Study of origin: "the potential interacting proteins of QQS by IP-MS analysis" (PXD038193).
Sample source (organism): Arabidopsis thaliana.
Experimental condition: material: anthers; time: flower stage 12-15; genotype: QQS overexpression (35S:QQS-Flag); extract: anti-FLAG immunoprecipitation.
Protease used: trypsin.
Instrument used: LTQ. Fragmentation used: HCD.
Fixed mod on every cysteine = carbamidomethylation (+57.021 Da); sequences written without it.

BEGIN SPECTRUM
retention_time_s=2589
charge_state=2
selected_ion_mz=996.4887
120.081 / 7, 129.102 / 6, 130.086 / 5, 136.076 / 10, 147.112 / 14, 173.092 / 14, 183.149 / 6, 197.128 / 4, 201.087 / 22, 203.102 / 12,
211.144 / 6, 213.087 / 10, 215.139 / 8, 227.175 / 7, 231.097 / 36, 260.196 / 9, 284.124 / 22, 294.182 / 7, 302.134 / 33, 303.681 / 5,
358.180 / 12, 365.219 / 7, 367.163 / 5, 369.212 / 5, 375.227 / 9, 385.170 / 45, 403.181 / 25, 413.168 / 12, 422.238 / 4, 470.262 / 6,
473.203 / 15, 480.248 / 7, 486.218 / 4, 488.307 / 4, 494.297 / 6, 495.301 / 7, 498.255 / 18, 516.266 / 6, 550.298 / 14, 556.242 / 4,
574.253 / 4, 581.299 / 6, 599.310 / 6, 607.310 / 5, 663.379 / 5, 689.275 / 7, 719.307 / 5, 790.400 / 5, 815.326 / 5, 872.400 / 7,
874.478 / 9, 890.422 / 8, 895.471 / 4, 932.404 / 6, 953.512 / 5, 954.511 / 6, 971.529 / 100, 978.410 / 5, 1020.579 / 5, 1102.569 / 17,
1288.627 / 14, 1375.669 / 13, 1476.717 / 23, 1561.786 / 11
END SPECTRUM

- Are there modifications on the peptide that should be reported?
  No, none.

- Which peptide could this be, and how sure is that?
  TEATITSGEMPPNLGQAFK - 0.99

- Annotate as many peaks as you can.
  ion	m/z
y9	971.53
b4-H2O	385.17
b2	231.10
b3	302.13
b4	403.18
y14	1476.72
b3-H2O	284.12
int EA	201.09
b5-H2O	498.26
y10	1102.57
y12	1288.63
y5	550.30
int AT	173.09
y1	147.11
y13	1375.67
a2	203.10
b2-H2O	213.09
y8	874.48
int TI	215.14
y3	365.22
F immonium	120.08
y2	294.18
b9-H2O	872.40
y9-NH3	954.51
y1-H2O	129.10
b6-H2O	599.31
int PNLGQA	581.30
b5	516.27
y11-H2O(2+)	607.31
y6	663.38
y1-NH3	130.09
int PPNL	422.24
int TI-H2O	197.13

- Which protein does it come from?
  Plastidial pyruvate kinase 2 (PKP2, Q9FLW9), residues 440 to 458 (shared; other genes: 1).